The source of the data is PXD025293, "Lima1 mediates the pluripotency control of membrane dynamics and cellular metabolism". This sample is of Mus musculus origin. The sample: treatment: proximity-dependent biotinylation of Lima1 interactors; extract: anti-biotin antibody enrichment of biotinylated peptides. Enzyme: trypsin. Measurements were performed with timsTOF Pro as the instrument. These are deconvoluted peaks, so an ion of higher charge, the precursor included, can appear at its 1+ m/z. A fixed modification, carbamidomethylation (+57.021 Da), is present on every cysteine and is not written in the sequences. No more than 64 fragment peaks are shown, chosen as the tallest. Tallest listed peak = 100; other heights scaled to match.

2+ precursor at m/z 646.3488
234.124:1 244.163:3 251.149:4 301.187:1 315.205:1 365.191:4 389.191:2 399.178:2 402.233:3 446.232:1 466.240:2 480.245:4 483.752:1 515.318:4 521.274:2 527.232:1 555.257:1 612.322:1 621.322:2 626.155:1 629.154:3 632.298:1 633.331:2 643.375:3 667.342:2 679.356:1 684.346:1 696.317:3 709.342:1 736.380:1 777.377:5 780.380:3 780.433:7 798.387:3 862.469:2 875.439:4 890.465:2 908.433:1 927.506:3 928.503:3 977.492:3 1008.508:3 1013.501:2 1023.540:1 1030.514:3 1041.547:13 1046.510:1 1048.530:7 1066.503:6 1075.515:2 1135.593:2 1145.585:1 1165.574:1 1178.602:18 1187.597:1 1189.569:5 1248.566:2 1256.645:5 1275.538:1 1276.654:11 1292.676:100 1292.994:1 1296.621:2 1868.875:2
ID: LHNFHQLSAPK - 0.99
Theoretical neutral mass: 1290.6833 Da; Precursor error: -0.2 ppm; Intensity explained: 36%; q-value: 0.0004; Organism: Mus musculus; Precursor neutral mass: 1290.683 Da
Assigned peaks: 244.163: y2 | 251.149: b2 | 315.205: y3 | 365.191: b3 | 389.191: b6^2 | 399.178: HNF internal | 402.233: y4 | 466.240: HQLS internal | 480.245: b8-18^2 | 515.318: y5 | 521.274: y9^2 | 527.232: NFHQ internal | 632.298: b5-17 | 643.375: y6 | 777.377: b6 | 780.433: y7 | 862.469: a7 | 890.465: b7 | 927.506: y8 | 928.503: y8 iso1 | 977.492: b8 | 1023.540: y9-18 | 1030.514: b9-18 | 1041.547: y9 | 1048.530: b9 | 1145.585: b10 | 1178.602: y10